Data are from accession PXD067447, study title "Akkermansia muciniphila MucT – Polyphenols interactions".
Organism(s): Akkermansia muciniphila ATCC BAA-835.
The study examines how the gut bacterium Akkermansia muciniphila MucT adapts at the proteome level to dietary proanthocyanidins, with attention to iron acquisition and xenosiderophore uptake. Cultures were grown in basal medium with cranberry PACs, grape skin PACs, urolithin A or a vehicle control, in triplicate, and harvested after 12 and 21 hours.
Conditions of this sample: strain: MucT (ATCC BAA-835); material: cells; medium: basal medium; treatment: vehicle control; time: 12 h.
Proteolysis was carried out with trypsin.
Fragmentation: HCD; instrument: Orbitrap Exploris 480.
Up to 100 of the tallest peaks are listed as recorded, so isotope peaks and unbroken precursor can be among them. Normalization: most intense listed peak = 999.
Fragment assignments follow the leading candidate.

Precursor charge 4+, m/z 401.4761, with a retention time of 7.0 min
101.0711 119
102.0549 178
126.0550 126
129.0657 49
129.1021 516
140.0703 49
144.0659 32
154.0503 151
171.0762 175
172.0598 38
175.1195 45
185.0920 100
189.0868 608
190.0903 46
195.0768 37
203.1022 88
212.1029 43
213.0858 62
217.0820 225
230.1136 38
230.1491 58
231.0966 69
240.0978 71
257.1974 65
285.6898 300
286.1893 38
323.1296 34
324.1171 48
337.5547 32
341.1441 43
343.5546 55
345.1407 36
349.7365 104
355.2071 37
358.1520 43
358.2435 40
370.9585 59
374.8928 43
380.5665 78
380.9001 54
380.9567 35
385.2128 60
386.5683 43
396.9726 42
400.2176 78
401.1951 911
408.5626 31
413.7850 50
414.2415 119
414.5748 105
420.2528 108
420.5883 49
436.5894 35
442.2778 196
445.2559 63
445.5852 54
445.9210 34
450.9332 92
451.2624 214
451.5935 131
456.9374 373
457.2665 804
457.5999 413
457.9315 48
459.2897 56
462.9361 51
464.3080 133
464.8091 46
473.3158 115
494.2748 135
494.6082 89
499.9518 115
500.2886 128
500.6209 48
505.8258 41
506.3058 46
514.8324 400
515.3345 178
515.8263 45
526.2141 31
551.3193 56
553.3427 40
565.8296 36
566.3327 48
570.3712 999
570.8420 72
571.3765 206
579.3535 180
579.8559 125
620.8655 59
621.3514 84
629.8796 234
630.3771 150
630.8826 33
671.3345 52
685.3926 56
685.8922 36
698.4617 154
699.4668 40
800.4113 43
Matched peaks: 570.3712 [y5+] | 189.0868 [a2+] | 129.1021 [y1-H2O+] | 514.8324 [y9++] | 285.6898 [y5++] | 629.8796 [y11++] | 217.0820 [b2+] | 571.3765 [y5+ isotope] | 579.3535 [y10++] | 102.0549 [imm. E] | 515.3345 [y9++ isotope] | 698.4617 [y6+] | 630.3771 [y11++ isotope] | 464.3080 [y8++] | 579.8559 [y10++ isotope] | 101.0711 [imm. Q] | 473.3158 [y4+] | 420.2528 [y11+++] | 349.7365 [y6++] | 185.0920 [TT-H2O internal] | 203.1022 [TT internal] | 570.8420 [y10-NH3++] | 231.0966 [TE internal] | 257.1974 [KK internal] | 213.0858 [TE-H2O internal] | 620.8655 [y11-H2O++] | 230.1491 [TK internal] | 685.3926 [y12-NH3++] | 459.2897 [TTKK internal] | 343.5546 [y9+++] | 462.9361 [y12+++] | 413.7850 [y7++] | 420.5883 [y11+++ isotope] | 190.0903 [a2+ isotope] | 464.8091 [y8++ isotope] | 386.5683 [y10+++] | 212.1029 [QT-H2O internal] | 396.9726 [precursor-H2O++++] | 505.8258 [y9-H2O++] | 358.2435 [TKK internal] | 553.3427 [y5-NH3+] | 699.4668 [y6+ isotope] | 286.1893 [y5++ isotope] | 230.1136 [QT internal] | 685.8922 [y12-NH3++ isotope] | 345.1407 [b3+] | 630.8826 [y11++ 2nd isotope]
Best candidate: SEQTETTKKPGLRK [0.99]
Modified residues: none | Formula: C67H119N21O24 | Monoisotopic mass: 1601.8737 Da | Matched intensity: 52% | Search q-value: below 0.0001 | Protein match: Small ribosomal subunit protein uS17 (rpsQ, B2UMT0) | Taxon: Akkermansia muciniphila | Observed mass: 1601.875 Da | Residues whose order the peaks leave open: S1-E2, G11-K14